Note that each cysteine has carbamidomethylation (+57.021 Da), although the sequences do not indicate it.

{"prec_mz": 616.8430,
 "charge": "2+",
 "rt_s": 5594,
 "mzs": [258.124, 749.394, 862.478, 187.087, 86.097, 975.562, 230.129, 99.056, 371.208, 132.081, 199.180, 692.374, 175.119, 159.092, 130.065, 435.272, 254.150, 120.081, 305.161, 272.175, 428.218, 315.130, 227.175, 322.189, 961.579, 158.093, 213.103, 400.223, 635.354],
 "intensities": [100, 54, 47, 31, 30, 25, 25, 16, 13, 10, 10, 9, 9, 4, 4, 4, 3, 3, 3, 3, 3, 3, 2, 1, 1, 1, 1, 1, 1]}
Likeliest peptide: AWIIGGAEIFR - 99%
Modified residues: none; Formula: C59H89N15O14; Calculated monoisotopic mass: 1231.6713 Da; Bond coverage: 8 of 10; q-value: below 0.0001; Order not shown by the fragments: A1-W2, A7-E8
Annotation: 175.119 (y1); 322.189 (y2); 435.272 (y3); 635.354 (y5); 692.374 (y6); 749.394 (y7); 862.478 (y8); 975.562 (y9); 258.124 (b2); 371.208 (b3); 158.093 (y1-NH3); 305.161 (y2-NH3); 230.129 (a2); 199.180 (int. II-CO); 227.175 (int. II); 315.130 (int. GGAE); 86.097 (Imm-L/I); 120.081 (Imm-F); 159.092 (Imm-W)

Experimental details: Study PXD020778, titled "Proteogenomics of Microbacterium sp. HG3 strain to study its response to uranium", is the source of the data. Sample organism: Microbacterium sp. Conditions of this sample: strain: HG3. The proteins underwent trypsin digestion. Data were collected on Q Exactive HF.